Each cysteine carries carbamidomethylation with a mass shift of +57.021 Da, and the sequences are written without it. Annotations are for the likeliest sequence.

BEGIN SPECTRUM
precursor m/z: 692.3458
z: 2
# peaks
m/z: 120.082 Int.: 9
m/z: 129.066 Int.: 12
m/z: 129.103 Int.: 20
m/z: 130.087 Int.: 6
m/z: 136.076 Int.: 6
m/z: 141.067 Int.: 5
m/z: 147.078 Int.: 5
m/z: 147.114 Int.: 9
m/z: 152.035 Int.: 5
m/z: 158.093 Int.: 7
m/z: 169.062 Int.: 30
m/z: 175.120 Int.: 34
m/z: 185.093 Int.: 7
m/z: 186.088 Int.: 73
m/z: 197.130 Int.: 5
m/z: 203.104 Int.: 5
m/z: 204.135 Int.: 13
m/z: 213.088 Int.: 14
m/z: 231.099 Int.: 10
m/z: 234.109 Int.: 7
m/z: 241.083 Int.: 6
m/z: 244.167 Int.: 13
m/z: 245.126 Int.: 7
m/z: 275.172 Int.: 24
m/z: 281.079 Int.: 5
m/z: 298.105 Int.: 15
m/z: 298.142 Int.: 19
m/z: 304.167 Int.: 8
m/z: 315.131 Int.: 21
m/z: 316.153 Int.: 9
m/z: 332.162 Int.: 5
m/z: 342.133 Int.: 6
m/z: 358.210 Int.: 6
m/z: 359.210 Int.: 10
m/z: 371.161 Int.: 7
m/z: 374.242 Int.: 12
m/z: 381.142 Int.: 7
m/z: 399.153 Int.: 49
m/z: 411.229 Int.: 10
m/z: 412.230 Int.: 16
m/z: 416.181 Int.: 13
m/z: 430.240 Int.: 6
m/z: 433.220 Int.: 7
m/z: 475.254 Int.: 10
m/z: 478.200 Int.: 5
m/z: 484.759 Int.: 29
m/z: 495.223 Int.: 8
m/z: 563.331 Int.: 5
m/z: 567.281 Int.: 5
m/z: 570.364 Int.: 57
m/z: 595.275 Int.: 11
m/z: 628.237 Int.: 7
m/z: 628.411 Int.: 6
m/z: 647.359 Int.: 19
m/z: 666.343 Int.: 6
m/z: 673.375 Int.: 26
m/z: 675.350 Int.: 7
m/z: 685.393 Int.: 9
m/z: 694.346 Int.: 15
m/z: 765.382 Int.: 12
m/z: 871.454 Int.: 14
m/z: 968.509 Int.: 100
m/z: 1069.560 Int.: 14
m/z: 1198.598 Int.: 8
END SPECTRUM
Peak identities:
147.114	y1 +K
204.135	y2 +G
275.172	y3 +A
374.242	y4 +V
570.364	y6 +PV
685.393	y7 +D
871.454	y9 +GE
968.509	y10 +P
484.759	y10^2+
1069.560	y11 +T
1198.598	y12 +E
186.088	b2 +GQ
315.131	b3 +E
416.181	b4 +T
129.103	y1-H2O
130.087	y1-NH3
169.062	b2-NH3
298.105	b3-NH3
399.153	b4-NH3
495.223	b5-H2O
158.093	a2
129.066	int(AG)
185.093	int(DP-CO)
197.130	int(PV)
203.104	int(ET-CO)
213.088	int(DP)
231.099	int(ET)
342.133	int(EDP)
411.229	int(DPVV)
595.275	int(PGEDPV)
Top candidate: GQETPGEDPVVAGK
Reliability: 99%
Modified residues: none; Bond coverage: 10 of 13; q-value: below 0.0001; Precursor neutral mass: 1382.677 Da

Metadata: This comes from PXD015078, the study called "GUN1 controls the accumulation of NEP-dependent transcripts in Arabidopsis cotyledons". The sample was taken from Arabidopsis thaliana. Recorded for this sample: strain: Col-0; genotype: wild type; material: seedlings (cotyledons); treatment: lincomycin; time: 6 days after sowing; extract: soluble protein fraction. The protein sample was treated with trypsin for digestion. Tandem mass spectra were obtained on Q Exactive.